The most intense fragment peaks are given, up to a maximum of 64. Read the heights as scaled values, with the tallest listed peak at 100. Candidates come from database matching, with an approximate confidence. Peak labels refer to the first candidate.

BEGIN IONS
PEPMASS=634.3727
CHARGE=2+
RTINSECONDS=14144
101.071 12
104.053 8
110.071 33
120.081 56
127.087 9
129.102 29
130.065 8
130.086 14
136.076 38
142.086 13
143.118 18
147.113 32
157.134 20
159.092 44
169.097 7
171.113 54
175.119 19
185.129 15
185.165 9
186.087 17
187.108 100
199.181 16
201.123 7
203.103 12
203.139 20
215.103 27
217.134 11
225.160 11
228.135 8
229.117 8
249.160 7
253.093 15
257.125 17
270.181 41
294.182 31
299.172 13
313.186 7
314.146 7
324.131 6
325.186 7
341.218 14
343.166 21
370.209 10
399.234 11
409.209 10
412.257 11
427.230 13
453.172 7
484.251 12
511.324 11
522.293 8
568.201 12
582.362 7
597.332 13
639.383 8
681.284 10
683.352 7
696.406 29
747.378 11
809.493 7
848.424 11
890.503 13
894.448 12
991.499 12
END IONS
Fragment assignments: y2 = 203.139; b2 = 171.113; b3 = 270.181; b6 = 511.324; b7 = 582.362; b8 = 639.383; b9 = 696.406; b10 = 809.493; y2-H2O = 185.129; a2 = 143.118; imm(Q) = 101.071
Best candidate: VAVLGAAGGIGQALA
Est. probability: 99%
Also possible: none in contention
Mods: none
Formula: C56H98N16O17
Monoisotopic mass: 1266.7296 Da
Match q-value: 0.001
Precursor neutral mass: 1266.731 Da
Specificity: one end was not made by the enzyme

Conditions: Experimental condition: organism: human gut metagenome; material: feces; clinical group: healthy. Proteolysis was carried out with trypsin. The peptide ions were fragmented by HCD; the mass spectrometer was orbitrap.